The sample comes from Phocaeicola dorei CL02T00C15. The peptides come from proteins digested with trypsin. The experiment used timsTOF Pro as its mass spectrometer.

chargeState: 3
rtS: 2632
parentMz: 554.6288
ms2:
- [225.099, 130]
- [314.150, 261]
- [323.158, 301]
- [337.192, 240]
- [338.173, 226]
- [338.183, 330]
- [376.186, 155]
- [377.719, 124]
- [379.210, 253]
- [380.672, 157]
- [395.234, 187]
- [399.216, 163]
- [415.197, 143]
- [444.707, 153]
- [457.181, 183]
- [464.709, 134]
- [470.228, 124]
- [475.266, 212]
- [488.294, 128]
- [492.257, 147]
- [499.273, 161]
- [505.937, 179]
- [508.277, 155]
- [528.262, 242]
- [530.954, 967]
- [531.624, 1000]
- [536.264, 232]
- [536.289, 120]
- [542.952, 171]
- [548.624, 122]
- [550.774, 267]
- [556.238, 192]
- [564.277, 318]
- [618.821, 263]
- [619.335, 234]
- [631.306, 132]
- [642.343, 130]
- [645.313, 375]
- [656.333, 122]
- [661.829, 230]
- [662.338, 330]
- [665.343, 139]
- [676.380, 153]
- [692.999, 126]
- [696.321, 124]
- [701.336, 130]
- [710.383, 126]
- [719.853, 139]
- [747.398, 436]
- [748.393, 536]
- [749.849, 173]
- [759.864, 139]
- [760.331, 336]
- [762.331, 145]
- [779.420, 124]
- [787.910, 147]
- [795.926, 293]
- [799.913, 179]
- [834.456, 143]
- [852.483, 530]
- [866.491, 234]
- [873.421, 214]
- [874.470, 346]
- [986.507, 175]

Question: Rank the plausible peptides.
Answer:
1) APGLSHLLLDEHFGR (very strong, 99%)

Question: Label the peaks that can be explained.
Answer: 314.150 -> y5-H2O++, 323.158 -> y5++, 338.183 -> LSH internal, 379.210 -> y3, 380.672 -> y6++, 395.234 -> b8++, 492.257 -> PGLSH internal, 530.954 -> y14+++, 548.624 -> p-H2O+++, 618.821 -> y10++, 642.343 -> b12++, 645.313 -> y5, 662.338 -> y11++, 676.380 -> b7, 710.383 -> y12-NH3++, 747.398 -> y13++, 760.331 -> y6, 795.926 -> y14++, 873.421 -> y7, 986.507 -> y8